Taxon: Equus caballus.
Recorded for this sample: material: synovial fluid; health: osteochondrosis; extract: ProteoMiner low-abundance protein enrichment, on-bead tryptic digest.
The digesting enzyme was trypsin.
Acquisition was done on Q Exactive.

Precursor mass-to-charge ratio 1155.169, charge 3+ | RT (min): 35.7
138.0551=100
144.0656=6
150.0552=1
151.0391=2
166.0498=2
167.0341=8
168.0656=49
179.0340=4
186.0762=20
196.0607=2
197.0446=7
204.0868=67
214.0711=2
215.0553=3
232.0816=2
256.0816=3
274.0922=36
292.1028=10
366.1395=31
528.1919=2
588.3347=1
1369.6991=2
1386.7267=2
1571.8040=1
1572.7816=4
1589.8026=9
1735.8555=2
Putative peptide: none found
Neutral mass: 3462.485 Da